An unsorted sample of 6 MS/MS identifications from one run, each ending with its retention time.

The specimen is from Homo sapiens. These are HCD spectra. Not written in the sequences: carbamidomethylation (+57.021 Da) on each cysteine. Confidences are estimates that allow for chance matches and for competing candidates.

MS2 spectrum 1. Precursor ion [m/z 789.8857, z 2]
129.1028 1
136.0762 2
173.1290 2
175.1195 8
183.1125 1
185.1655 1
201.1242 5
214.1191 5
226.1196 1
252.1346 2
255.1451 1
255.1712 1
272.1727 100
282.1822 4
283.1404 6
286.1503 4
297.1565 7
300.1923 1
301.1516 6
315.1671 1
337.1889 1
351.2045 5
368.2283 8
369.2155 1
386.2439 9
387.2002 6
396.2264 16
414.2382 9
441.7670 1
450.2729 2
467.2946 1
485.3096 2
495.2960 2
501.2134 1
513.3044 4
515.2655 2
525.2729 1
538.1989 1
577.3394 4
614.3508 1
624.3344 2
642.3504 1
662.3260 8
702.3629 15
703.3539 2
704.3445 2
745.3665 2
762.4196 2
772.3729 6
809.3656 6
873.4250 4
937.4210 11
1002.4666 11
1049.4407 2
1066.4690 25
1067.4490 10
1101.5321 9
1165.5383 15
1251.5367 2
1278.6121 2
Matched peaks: y1 175.1195 | y2 272.1727 | y3 387.2002 | y4 515.2655 | y5 662.3260 | y6 809.3656 | y7 937.4210 | y8 1066.4690 | y9 1165.5383 | y10 1278.6121 | b3 214.1191 | b4 301.1516 | b5 414.2382 | b6 513.3044 | b7 642.3504 | y2-17 255.1451 | y6-64 745.3665 | y7-64 873.4250 | y8-64 1002.4666 | y8-17 1049.4407 | y9-64 1101.5321 | b4-18 283.1404 | b5-18 396.2264 | b6-18 495.2960 | b7-18 624.3344 | a5 386.2439 | a6 485.3096 | a7 614.3508 | internal-SL-28 173.1290 | internal-SL-18 183.1125 | internal-SL 201.1242 | internal-VSL-18 282.1822 | internal-VSL 300.1923 | internal-M[Oxidation]FQD 538.1989
Peptide candidates:
#1 GGVSLVEQM[Oxidation]FQDPR, confident, 99%
Elution time: 41.4 minutes

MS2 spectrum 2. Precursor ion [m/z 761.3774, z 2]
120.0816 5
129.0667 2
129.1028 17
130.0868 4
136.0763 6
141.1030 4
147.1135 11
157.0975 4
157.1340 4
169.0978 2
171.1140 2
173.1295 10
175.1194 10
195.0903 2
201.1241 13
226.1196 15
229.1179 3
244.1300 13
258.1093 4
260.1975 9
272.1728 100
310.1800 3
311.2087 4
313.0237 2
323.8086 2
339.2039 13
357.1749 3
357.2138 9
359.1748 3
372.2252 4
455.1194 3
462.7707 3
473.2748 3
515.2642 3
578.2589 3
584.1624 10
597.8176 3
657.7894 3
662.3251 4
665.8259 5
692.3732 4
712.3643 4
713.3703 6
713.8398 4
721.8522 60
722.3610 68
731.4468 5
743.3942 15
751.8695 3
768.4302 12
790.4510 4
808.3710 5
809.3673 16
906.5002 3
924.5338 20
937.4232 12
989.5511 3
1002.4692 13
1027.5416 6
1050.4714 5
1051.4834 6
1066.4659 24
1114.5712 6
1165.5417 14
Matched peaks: y1 175.1194 | y2 272.1728 | y4 515.2642 | y5 662.3251 | y6 809.3673 | y7 937.4232 | y8 1066.4659 | y9 1165.5417 | b2 157.0975 | b3 244.1300 | b4 357.2138 | y8-64 1002.4692 | b3-18 226.1196 | b4-18 339.2039 | a2 129.1028 | internal-SL-28 173.1295 | internal-SL 201.1241 | internal-VE 229.1179 | internal-EQ 258.1093 | Imm-F 120.0816
Peptide candidates:
#1 GVSLVEQM[Oxidation]FQDPR, confident, 99%
Elution time: 40.0 minutes

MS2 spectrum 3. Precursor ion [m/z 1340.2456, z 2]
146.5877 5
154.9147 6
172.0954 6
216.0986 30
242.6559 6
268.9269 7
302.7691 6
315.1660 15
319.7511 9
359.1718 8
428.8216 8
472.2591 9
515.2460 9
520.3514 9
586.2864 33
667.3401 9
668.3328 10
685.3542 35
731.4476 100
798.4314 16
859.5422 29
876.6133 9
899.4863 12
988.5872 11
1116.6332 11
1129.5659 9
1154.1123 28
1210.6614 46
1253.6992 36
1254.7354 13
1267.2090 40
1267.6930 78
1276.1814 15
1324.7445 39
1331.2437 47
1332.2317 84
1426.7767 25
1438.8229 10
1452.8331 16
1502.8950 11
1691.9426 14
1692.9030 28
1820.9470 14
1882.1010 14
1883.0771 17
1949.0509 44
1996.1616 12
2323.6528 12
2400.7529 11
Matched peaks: y4 520.3514 | y6 731.4476 | y7 859.5422 | y8 988.5872 | y9 1116.6332 | y10 1253.6992 | y11 1324.7445 | y12 1452.8331 | b2 216.0986 | b3 315.1660 | b5 515.2460 | b6 586.2864 | b7 685.3542 | b8 798.4314 | b9 899.4863 | b14 1426.7767 | b17 1820.9470 | b18 1949.0509 | b21(2+) 1154.1123 | b22(2+) 1210.6614 | b23(2+) 1267.2090 | b7-18 667.3401 | b7-17 668.3328 | precursor-18(2+) 1331.2437 | internal-PNF 359.1718 | internal-PNFI 472.2591
Peptide candidates:
#1 SQVAEAVLTSQLKAHQEKPNFIIK, confident, 99%
Elution time: 43.3 minutes

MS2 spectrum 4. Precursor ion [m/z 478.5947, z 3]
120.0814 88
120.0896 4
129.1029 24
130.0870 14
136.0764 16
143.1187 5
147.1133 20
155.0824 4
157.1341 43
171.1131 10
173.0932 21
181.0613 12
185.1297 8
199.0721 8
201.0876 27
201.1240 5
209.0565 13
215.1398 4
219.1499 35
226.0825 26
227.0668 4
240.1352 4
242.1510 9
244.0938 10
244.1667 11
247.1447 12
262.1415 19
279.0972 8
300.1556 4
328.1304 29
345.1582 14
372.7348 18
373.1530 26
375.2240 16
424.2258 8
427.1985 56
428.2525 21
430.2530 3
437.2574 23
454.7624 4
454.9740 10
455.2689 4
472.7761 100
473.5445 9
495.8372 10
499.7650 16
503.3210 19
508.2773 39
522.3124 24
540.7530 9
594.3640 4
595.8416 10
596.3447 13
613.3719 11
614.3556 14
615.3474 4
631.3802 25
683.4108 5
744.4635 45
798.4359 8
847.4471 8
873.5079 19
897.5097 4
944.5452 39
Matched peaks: y4 503.3210 | y5 631.3802 | y6 744.4635 | y6(2+) 372.7348 | y7 873.5079 | y7(2+) 437.2574 | y8 944.5452 | y8(2+) 472.7761 | y9(2+) 522.3124 | y10(2+) 595.8416 | b2 244.0938 | y2-18 201.1240 | y5-18 613.3719 | y5-17 614.3556 | y7-18(2+) 428.2525 | b2-18 226.0825 | b2-17 227.0668 | b3-18 373.1530 | internal-VA 171.1131 | Imm-F 120.0814 | y10(2+) isotope 596.3447
Peptide candidates:
#1 ENFVAEIQKRLS, fairly confident, 90%
Elution time: 46.1 minutes

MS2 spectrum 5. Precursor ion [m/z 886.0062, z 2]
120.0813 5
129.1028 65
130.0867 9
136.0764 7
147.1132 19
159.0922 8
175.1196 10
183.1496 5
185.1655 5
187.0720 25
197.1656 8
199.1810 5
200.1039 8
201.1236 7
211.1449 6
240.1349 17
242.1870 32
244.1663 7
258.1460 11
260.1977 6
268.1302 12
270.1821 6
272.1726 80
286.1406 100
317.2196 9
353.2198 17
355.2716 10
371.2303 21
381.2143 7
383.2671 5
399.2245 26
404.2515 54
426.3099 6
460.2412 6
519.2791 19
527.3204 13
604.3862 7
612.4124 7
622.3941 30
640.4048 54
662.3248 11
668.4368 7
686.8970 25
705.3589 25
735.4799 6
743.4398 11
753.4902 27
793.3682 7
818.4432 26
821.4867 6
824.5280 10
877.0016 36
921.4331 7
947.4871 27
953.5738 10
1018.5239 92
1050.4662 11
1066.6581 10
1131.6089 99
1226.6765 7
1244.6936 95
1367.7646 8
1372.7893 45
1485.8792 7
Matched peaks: y1 147.1132 | y2 260.1977 | y3 317.2196 | y4 404.2515 | y5 519.2791 | y6 705.3589 | y7 818.4432 | y8 947.4871 | y9 1018.5239 | y10 1131.6089 | y11 1244.6936 | y12 1372.7893 | y12(2+) 686.8970 | y13 1485.8792 | y13(2+) 743.4398 | y14(2+) 821.4867 | b8 953.5738 | b9 1066.6581 | b11 1367.7646 | y1-18 129.1028 | y1-17 130.0867 | y2-18 242.1870 | y11-18 1226.6765 | precursor-18(2+) 877.0016 | internal-SGI-18 240.1349 | internal-SGI 258.1460 | internal-LKL 355.2716 | internal-KLIA 426.3099 | Imm-W 159.0922
Peptide candidates:
#1 ERLKLIAELWDSGIK, fairly confident, 90%
Elution time: 57.9 minutes

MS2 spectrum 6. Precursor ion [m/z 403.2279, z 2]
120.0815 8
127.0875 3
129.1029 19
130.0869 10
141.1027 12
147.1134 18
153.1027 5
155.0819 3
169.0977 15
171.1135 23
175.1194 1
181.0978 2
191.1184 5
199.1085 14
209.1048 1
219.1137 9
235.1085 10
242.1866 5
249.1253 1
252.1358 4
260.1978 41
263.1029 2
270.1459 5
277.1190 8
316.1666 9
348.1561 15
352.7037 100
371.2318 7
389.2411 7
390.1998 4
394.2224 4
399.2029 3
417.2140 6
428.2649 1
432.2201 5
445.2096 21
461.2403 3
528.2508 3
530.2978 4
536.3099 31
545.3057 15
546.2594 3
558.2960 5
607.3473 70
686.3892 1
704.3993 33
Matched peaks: y1 147.1134 | y2 260.1978 | y3 389.2411 | y4 536.3099 | y5 607.3473 | y6 704.3993 | y6(2+) 352.7037 | b2 199.1085 | b3 270.1459 | b4 417.2140 | b5 546.2594 | y1-18 129.1029 | y1-17 130.0869 | y2-18 242.1866 | y3-18 371.2318 | y6-18 686.3892 | b2-18 181.0978 | b3-18 252.1358 | b4-18 399.2029 | b5-18 528.2508 | a2 171.1135 | precursor-18(2+) 394.2224 | internal-PA-28 141.1027 | internal-PA 169.0977 | internal-AF-28 191.1184 | internal-AF 219.1137 | internal-FE-28 249.1253 | internal-FE 277.1190 | internal-PAF 316.1666 | internal-AFE 348.1561 | internal-PAFE 445.2096 | internal-AFEL 461.2403 | internal-PAFEL 558.2960 | Imm-F 120.0815
Peptide candidates:
#1 TPAFELK, confident, 99%
Elution time: 36.6 minutes